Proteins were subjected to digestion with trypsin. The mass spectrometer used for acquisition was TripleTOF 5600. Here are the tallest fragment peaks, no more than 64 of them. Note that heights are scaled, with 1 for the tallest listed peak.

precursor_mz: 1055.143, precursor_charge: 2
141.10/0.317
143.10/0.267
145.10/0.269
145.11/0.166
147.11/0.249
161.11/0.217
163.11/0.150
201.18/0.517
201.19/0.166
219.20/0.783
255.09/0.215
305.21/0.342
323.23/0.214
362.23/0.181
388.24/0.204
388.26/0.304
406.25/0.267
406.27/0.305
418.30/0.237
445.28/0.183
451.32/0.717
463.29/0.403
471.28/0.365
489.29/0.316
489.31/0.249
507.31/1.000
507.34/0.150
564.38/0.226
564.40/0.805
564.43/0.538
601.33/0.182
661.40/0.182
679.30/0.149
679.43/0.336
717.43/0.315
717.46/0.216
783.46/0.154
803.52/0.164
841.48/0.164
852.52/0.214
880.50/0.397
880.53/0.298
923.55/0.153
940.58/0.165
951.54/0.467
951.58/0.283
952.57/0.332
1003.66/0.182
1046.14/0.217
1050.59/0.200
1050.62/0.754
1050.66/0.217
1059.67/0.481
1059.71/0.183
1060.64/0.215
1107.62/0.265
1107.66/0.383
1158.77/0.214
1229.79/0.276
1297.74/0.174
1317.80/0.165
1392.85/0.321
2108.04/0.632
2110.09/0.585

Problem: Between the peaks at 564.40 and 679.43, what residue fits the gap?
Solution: Here the gap is 115.03, a match for aspartate (D) with its residue mass of 115.03.

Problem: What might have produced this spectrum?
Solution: (+304.21)-TTPIYAVGPLIDIK(+304.21) [0.99]

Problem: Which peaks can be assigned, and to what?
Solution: 451.32 = y1, 564.40 = y2, 679.43 = y3, 1059.67 = y7, 1229.79 = y9, 1392.85 = y10, 852.52 = y13^2, 507.31 = b2, 717.46 = b4, 880.50 = b5, 951.54 = b6, 1050.62 = b7, 1107.62 = b8, 1317.80 = b10, 489.29 = b2-H2O, 923.55 = a6, 1046.14 = precursor-H2O^2, 601.33 = int. PIYAVG, 305.21 = cleaved tag

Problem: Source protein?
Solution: Glycosyltransferase (Ahy_A07g032883, A0A445C7P6), residues 236 to 249.

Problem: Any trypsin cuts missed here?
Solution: No site was missed.

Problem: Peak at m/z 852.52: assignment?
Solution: The m/z 852.52 peak is y13^2, meaning the last 13 residues (TPIYAVGPLIDIK), charge 2+.